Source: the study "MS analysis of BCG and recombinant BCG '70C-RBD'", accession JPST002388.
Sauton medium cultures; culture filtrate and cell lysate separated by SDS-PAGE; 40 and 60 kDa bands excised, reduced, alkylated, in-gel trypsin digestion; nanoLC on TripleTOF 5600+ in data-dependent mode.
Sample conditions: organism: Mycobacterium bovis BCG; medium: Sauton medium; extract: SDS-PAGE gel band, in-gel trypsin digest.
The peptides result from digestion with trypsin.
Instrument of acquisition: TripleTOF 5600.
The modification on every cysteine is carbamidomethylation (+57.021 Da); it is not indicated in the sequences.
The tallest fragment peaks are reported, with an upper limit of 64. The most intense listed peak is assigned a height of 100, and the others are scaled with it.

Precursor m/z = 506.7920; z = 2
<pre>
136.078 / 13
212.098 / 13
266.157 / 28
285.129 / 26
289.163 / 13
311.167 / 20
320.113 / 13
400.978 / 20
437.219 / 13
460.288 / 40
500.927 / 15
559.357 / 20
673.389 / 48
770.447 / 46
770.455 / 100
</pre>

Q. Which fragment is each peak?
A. [(460.288, "y4"), (559.357, "y5 +V"), (673.389, "y6 +N"), (770.455, "y7 +P")]

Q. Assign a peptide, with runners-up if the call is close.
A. (ac)-SIPNVLATR
Confidence in the match: secure, 99%
Could also be: none in contention

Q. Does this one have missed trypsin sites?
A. No, none.

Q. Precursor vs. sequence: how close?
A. Using the theoretical m/z of 506.7929, one obtains an error of -1.8 ppm.

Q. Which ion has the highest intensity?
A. m/z 770.455 = y7; the last 7 residues (PNVLATR), charge 1+.